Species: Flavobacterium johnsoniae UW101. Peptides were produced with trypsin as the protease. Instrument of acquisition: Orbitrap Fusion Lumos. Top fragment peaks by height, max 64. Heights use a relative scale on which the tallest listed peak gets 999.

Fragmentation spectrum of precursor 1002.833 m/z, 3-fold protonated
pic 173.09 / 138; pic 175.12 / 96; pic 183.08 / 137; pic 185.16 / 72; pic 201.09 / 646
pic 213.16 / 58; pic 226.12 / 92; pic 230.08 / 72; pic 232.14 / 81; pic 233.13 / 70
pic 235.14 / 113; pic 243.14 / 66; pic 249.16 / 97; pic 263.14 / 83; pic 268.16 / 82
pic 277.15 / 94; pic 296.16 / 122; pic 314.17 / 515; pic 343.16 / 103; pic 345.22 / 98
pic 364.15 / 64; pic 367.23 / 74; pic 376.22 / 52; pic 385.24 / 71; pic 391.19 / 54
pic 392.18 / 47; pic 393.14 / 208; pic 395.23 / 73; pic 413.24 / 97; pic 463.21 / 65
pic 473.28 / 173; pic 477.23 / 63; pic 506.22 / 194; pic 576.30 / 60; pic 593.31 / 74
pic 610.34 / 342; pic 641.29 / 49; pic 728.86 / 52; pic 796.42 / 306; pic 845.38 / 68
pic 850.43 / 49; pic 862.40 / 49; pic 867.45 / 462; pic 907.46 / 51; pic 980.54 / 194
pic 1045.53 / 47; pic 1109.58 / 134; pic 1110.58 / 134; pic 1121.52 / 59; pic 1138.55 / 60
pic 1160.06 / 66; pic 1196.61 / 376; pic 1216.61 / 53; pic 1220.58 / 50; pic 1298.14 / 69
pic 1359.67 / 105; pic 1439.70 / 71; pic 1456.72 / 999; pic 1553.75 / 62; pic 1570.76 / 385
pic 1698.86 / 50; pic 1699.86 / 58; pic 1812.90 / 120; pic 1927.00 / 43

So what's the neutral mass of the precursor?
Take the m/z, subtract 1.00728, multiply what remains by 3, and you get 3005.477 Da.

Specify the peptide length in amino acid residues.
It contains 25 residues.

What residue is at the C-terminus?
Arginine, i.e. R.

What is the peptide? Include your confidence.
EAIVYLNDYINKNPYSEIAWHQLGR, probability 99%

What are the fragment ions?
y1 = 175.12; y2 = 232.14; y3 = 345.22; y4 = 473.28; y5 = 610.34; y6 = 796.42; y7 = 867.45; y8 = 980.54; y9 = 1109.58; y10 = 1196.61; y11 = 1359.67; y12 = 1456.72; y12++ = 728.86; y13 = 1570.76; y14 = 1698.86; y15 = 1812.90; b2 = 201.09; b3 = 314.17; b4 = 413.24; b5 = 576.30; y5-NH3 = 593.31; y7-NH3 = 850.43; y12-NH3 = 1439.70; y13-NH3 = 1553.75; b2-H2O = 183.08; b3-H2O = 296.16; b4-H2O = 395.23; a2 = 173.09; a4 = 385.24; int(IV-CO) = 185.16; int(IV) = 213.16; int(ND) = 230.08; int(VY-CO) = 235.14; int(NK) = 243.14; int(YL-CO) = 249.16; int(VY) = 263.14; int(YL) = 277.15; int(LND) = 343.16; int(IVY) = 376.22; int(YLN) = 391.19; int(DYI) = 392.18; int(NDY) = 393.14; int(YLND) = 506.22; y9 M+1 = 1110.58; y14 M+1 = 1699.86

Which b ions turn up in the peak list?
b2, b3, b4 and b5.

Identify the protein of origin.
Tetratricopeptide TPR_2 repeat protein (Fjoh_2590, A5FGQ6), residues 185 to 209.

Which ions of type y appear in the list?
y1, y2, y3, y4, y5, y6, y7, y8, y9, y10, y11, y12, y13, y14 and y15.